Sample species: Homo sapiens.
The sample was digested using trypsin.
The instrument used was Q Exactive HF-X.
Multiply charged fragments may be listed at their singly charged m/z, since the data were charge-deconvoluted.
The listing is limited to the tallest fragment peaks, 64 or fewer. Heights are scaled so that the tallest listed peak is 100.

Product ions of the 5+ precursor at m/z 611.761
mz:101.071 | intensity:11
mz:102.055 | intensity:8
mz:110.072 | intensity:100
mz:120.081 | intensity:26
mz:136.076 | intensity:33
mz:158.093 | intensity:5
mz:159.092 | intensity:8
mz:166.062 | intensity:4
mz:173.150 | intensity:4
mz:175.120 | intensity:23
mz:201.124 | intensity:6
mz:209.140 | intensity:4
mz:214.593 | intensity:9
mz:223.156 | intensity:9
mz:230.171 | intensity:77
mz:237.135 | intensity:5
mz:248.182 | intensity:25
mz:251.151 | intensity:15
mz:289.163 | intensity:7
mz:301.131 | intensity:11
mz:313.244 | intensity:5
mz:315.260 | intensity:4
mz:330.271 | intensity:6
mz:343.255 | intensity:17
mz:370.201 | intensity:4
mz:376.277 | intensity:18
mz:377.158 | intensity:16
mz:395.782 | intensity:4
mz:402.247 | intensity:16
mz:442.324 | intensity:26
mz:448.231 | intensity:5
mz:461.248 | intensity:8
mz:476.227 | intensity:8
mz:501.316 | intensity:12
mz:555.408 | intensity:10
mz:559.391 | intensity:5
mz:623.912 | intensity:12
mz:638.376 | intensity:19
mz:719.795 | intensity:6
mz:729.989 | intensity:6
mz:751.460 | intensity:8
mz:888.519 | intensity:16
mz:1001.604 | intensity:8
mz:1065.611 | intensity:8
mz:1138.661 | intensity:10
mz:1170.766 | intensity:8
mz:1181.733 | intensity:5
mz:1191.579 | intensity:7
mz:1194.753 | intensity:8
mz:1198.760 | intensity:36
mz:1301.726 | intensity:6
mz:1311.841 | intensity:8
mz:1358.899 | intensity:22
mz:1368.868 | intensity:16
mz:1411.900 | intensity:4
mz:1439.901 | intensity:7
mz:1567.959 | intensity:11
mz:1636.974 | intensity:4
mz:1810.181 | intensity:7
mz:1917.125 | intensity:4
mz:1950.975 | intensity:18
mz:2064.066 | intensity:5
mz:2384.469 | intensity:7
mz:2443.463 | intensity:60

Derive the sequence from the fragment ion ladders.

With a charge of 5+, the precursor at m/z 611.761 amounts to 3053.769 Da as a neutral molecule.

y series, C-terminal end first, starting from the mass of water plus a proton (19.018):
y1 175.120: +156.102 = R
y(n) 289.163: +114.043 = tentatively N, or G + G
y(n) 402.247: +113.084 = L/I
y(n) 501.316: +99.069 = V
y(n) 638.376: +137.060 = H
y(n) 751.460: +113.084 = L/I
y(n) 888.519: +137.059 = H
y(n) 1001.604: +113.085 = L/I
y(n) 1138.661: +137.057 = H
y(n) 1301.726: +163.065 = Y
Last y ion to whole peptide (MH+): 1753.05 = a gap (residues unknown)

Beginning at a proton (1.007), read the b ions from the N-terminus:
b1 343.255: +342.248 = L/I with the terminal +229.16
b2 442.324: +99.069 = V
b3 555.408: +113.084 = L/I
b(n) 1198.760: +643.352 = a gap (residues unknown)
b(n) 1311.841: +113.081 = L/I
b(n) 1368.868: +57.027 = G
b(n) 1439.901: +71.033 = A
b(n) 1567.959: +128.058 = Q
b(n) 1917.125: +349.166 = a gap (residues unknown)

Across the two ladders, b 1567.959 to the complement of y 1301.726: 186.10 = possibly W, or S + V (order not shown)

Putting the steps together: [+229.1629]-LVL[643.352]LGAQ[186.10]YHLHLHVL[114.043]R. This is not a full sequence. Each L may be isoleucine.

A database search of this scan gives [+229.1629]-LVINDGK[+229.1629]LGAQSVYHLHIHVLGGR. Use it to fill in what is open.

The gap of 643.352 is NDGK[+229.1629], calculated 643.349.
The gap of 186.10 is SV, calculated 186.100.
The gap of 114.043 is GG, calculated 114.043.
The whole peptide comes to 3053.766 Da, against 3053.769 measured.

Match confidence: firm, 99%
Fragment assignments: 101.071 [imm. Q], 110.072 [imm. H], 136.076 [imm. Y], 158.093 [y1-NH3], 175.120 [y1], 209.140 [internal-HV-CO], 223.156 [internal-HL-CO], 230.171 [cleaved tag], 237.135 [internal-HV], 251.151 [internal-HL], 289.163 [y3], 301.131 [internal-YH], 315.260 [a1], 343.255 [b1], 402.247 [y4], 442.324 [b2], 501.316 [y5], 555.408 [b3], 638.376 [y6], 751.460 [y7], 888.519 [y8], 1001.604 [y9], 1138.661 [y10], 1170.766 [a7], 1181.733 [b7-NH3], 1198.760 [b7], 1301.726 [y11], 1311.841 [b8], 1368.868 [b9], 1411.900 [a10], 1439.901 [b10], 1567.959 [b11], 1636.974 [b12-H2O], 1917.125 [b14]